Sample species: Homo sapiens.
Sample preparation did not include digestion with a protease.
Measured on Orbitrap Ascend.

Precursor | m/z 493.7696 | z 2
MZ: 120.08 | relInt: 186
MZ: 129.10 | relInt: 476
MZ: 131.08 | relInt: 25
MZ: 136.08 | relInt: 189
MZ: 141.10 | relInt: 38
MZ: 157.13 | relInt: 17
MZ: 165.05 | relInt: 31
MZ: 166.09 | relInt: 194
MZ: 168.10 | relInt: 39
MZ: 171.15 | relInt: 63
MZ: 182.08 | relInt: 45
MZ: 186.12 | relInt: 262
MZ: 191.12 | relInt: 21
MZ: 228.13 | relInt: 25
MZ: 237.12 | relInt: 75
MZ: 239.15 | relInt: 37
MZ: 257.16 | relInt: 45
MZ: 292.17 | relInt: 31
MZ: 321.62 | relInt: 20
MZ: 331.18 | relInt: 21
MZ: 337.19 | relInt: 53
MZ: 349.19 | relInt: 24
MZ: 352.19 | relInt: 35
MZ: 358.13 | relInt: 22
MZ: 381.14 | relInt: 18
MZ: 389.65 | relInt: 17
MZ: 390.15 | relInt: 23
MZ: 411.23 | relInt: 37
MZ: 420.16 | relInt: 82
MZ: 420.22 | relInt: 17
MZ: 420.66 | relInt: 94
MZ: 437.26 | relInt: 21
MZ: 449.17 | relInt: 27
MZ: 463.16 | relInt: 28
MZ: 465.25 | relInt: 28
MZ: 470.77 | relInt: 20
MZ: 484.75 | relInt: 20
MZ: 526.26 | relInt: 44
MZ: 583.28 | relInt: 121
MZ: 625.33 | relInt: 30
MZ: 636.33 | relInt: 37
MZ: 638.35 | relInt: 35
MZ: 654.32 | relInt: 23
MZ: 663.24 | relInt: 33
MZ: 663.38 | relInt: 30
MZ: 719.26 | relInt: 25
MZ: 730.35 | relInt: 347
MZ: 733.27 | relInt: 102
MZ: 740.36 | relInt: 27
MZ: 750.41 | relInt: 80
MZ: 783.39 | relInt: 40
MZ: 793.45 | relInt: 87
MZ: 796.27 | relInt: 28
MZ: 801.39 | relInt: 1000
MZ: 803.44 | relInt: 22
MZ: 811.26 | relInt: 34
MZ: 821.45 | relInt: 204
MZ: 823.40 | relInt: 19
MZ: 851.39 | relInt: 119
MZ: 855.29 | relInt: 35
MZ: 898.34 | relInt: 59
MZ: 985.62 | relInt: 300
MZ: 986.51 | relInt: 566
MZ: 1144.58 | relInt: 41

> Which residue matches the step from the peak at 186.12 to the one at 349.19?
The difference is 163.07, which corresponds to tyrosine (Y), residue mass 163.06.

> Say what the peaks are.
166.09,y1
237.12,y2
638.35,y6
186.12,b2
349.19,b3
663.38,b6
750.41,b7
821.45,b8
411.23,b8++
331.18,b3-H2O
803.44,b8-H2O
793.45,a8
120.08,imm(F)
136.08,imm(Y)

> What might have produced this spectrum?
1) GKYKSVSAF: 99%

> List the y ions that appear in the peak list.
y1, y2 and y6.